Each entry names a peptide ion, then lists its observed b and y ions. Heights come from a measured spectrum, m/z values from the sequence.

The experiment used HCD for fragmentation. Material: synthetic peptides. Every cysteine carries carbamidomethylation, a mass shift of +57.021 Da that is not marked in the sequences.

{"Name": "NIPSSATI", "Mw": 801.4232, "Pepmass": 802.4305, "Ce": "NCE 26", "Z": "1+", "mzs": [228.1343, 499.2511, 570.2882, 575.3035, 671.3359, 688.3876], "intensities": [0.050, 0.010, 0.060, 1.000, 0.060, 0.010], "annotation": ["b2+", "b5+", "b6+", "y6+", "b7+", "y7+"]}

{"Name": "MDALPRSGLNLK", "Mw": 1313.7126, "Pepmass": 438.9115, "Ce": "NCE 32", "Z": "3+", "mzs": [147.1128, 247.0747, 260.1969, 318.1118, 374.2398, 442.7693, 499.3113, 534.8298, 544.3453, 592.3433, 631.3774, 787.4785, 884.5312, 997.6153], "intensities": [0.380, 0.270, 0.200, 0.110, 0.060, 0.470, 0.190, 0.610, 0.020, 1.000, 0.040, 0.010, 0.410, 0.030], "annotation": ["y1+", "b2+", "y2+", "b3+", "y3+", "y8++", "y9++", "y10++", "y5+", "y11++", "y6+", "y7+", "y8+", "y9+"]}

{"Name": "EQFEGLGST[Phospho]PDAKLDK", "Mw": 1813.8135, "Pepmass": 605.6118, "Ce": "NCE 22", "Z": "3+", "mzs": [147.1128, 258.1085, 393.7214, 405.1768, 484.2285, 527.7444, 556.2552, 612.7972, 641.3079, 704.3250, 705.8292, 761.3464, 779.3635, 786.4356, 834.8613], "intensities": [0.030, 0.130, 0.090, 0.020, 0.030, 0.080, 0.760, 0.180, 1.000, 0.020, 0.370, 0.070, 0.830, 0.090, 0.020], "annotation": ["y1+", "b2+", "y7++", "b3+", "y8++", "y9++", "y10++", "y11++", "y12++", "b6+", "y13++", "b7+", "y14++", "y7+", "b15++"]}